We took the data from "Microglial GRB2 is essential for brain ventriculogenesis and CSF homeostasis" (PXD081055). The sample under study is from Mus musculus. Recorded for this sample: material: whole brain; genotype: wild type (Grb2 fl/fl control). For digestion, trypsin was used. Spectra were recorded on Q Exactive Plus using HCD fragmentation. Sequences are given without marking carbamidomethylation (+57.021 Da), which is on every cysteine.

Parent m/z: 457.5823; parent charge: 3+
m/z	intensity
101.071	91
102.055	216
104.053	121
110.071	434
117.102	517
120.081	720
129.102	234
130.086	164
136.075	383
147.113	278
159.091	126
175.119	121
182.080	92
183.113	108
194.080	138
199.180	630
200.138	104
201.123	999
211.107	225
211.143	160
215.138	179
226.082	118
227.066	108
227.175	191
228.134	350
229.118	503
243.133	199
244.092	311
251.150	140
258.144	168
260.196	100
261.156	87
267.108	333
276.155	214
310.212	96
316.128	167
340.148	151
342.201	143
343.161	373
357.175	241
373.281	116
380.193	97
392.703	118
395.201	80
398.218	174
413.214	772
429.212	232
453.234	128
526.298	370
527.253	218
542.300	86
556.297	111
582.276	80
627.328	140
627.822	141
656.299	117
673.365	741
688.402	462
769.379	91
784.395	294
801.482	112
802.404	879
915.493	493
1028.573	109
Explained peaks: 147.113 is y(1), 276.155 is y(2), 413.214 is y(3), 526.298 is y(4), 673.365 is y(5), 802.404 is y(6), 915.493 is y(7), 1028.573 is y(8), 228.134 is b(2), 343.161 is b(3), 129.102 is y(1)-H2O, 130.086 is y(1)-NH3, 258.144 is y(2)-H2O, 395.201 is y(3)-H2O, 784.395 is y(6)-H2O, 392.703 is y(6)-H2O++, 627.328 is y(10)-H2O++, 627.822 is y(10)-NH3++, 211.107 is b(2)-NH3, 200.138 is a(2), 201.123 is DL-CO internal, 215.138 is LE-CO internal, 229.118 is DL internal, 243.133 is LE internal, 244.092 is QD internal, 251.150 is LH internal, 267.108 is HE internal, 342.201 is DLL internal, 357.175 is QDL internal, 380.193 is LHE internal, 398.218 is FLH internal, 101.071 is immonium Q, 102.055 is immonium E, 110.071 is immonium H, 120.081 is immonium F
Putative IDs:
* VQDLLEFLHEK	99%
Chemical formula: C63H99N15O19; Monoisotopic mass: 1369.7242 Da; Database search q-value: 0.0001; From protein: Triple functional domain protein (Trio, Q0KL02); Protein positions: 878-888; Species: Mus musculus; Observed mass: 1369.725 Da; Order not fixed by the main ion series: V1-Q2
Probably mixed in: IIWELIK/2 at m/z 457.79, with 227.175 is b(2), 260.196 is y(2), 373.281 is y(3), 542.300 is b(4), 688.402 is y(5), 801.482 is y(6)